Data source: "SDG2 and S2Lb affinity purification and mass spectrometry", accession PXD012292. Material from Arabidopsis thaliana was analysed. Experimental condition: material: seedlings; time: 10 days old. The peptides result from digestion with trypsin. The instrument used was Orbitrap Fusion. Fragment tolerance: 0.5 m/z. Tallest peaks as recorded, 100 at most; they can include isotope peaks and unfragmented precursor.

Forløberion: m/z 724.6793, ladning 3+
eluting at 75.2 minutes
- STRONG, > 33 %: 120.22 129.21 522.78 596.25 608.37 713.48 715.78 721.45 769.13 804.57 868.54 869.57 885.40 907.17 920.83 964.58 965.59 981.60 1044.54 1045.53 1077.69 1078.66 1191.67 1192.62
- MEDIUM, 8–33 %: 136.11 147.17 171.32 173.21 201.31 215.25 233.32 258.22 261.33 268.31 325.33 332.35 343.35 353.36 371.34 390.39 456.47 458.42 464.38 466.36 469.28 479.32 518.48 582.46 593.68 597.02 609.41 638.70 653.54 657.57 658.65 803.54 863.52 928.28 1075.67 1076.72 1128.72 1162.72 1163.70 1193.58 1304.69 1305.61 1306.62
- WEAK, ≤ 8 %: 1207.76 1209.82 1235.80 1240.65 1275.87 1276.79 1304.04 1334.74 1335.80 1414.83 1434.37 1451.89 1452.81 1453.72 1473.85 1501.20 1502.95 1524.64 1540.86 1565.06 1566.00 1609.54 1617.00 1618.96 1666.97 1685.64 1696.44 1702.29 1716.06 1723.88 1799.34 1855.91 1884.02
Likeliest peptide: IHM[Oxidation]APFSDEFLFIEM[Oxidation]ANK (99%)
Mods: oxidation on M3 and oxidation on M15; Molecular formula: C99H146N22O29S2; Monoisotopic mass: 2171.0067 Da; Precursor error: +4.3 ppm; Share of listed intensity explained: 53%; Bond coverage: 12 of 17; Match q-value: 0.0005; Precursor neutral mass: 2171.016 Da; Order taken from the database: I1-A4, P5-F6, S7-D8
Marked peaks:
ion	m/z
y7	868.54
y8-NH3	964.58
y6	721.45
immonium F	120.22
b9	1044.54
b10	1191.67
y8-NH3 iso1	965.59
y5	608.37
b15++	920.83
y7 iso1	869.57
y1-H2O	129.21
b9 iso1	1045.53
b10++	596.25
y8	981.60
b10 iso1	1192.62
b6	713.48
b9++	522.78
y2	261.33
b8++	458.42
b2-H2O	233.32
y4	479.32
y3	332.35
y1	147.17
b4	469.28
y5 iso1	609.41
b11	1304.69
y9	1128.72
b11 iso1	1305.61
y10-NH3	1240.65
a11	1276.79
b12	1451.89
b12 iso1	1452.81